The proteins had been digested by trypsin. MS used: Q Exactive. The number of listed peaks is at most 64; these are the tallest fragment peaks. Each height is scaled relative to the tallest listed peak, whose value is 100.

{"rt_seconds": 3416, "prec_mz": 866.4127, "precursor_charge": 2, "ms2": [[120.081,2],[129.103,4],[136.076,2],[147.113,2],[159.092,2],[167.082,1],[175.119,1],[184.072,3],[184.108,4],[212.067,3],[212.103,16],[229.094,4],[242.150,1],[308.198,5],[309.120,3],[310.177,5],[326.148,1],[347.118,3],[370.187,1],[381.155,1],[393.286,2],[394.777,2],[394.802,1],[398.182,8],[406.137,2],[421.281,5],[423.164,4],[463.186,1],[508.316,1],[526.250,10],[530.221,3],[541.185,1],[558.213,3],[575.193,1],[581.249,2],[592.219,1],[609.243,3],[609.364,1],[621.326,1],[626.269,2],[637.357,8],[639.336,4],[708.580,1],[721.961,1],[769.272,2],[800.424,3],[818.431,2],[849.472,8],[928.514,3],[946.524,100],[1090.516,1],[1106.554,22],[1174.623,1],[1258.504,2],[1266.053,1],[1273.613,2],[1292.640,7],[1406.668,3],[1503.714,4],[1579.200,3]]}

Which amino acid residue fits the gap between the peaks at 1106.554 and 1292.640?
The difference is 186.086, which corresponds to tryptophan (W), residue mass 186.079.

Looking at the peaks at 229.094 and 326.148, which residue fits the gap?
Measured gap 97.054 versus residue mass 97.053: a match to proline (P).

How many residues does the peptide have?
Residue count: 14.

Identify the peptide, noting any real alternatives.
NNPNWC(cam)PPLISEYK
How sure: near certain
Alternatives: nothing close

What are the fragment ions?
y1-18 (129.103); Imm-Y (136.076); y1 (147.113); Imm-W (159.092); int(NP-28) (184.108); b2-17 (212.067); int(NP) (212.103); b2 (229.094); int(PPL) (308.198); b3-17 (309.120); y2 (310.177); b3 (326.148); int(WC(cam)) (347.118); int(PNW) (398.182); int(PPLI) (421.281); b4-17 (423.164); int(PPLIS) (508.316); y4 (526.250); int(PNWC(cam)) (558.213); b5-17 (609.243); y5-18 (621.326); b5 (626.269); int(PPLISE) (637.357); y5 (639.336); b6-17 (769.272); y7 (849.472); y8-18 (928.514); y8 (946.524); y9 (1106.554); y10 (1292.640); y11 (1406.668)